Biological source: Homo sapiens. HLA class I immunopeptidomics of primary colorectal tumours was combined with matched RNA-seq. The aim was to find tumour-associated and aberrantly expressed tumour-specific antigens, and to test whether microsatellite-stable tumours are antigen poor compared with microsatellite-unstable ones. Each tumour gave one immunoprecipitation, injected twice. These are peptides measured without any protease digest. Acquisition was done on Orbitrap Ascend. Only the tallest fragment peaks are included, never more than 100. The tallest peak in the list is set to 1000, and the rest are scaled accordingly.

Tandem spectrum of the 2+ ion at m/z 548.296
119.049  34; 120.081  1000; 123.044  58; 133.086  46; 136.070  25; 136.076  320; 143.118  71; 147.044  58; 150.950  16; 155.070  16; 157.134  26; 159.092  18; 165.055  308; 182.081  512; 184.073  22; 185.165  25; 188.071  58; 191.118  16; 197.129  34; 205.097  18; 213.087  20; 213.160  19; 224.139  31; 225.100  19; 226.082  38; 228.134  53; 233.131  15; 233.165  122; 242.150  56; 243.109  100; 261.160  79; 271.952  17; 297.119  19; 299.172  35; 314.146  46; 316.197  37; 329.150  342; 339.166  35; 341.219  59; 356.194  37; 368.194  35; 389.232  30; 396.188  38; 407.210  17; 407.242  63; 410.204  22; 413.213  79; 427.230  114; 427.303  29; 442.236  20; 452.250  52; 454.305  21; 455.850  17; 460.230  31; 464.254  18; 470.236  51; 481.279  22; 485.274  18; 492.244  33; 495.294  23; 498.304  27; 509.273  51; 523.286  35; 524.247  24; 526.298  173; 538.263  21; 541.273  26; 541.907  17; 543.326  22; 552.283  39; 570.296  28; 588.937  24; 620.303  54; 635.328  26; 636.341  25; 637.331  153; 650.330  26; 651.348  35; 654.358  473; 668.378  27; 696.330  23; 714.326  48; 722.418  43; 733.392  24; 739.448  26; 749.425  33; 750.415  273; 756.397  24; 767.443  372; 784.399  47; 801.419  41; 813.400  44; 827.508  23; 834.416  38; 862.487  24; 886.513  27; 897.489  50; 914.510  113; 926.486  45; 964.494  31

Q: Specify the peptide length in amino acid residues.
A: The peptide has 9 residues.

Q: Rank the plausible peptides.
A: IANQVQLFY (secure, 99%)

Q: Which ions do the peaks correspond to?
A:
120.081 → Imm-F
136.076 → Imm-Y
157.134 → a2
182.081 → y1
228.134 → internal QV
233.165 → internal LF-CO
242.150 → internal QL
243.109 → internal NQ
261.160 → internal LF
299.172 → b3
314.146 → internal ANQ
329.150 → y2
341.219 → internal VQL
356.194 → internal QVQ
410.204 → b4-NH3
413.213 → internal ANQV
427.230 → b4
442.236 → y3
470.236 → internal NQVQ
498.304 → a5
509.273 → b5-NH3
526.298 → b5
552.283 → y4-H2O
570.296 → y4
636.341 → b6-H2O
637.331 → b6-NH3
654.358 → b6
739.448 → a7
749.425 → b7-H2O
750.415 → b7-NH3
767.443 → b7
886.513 → a8
897.489 → b8-NH3
914.510 → b8

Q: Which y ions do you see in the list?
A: y1, y2, y3 and y4.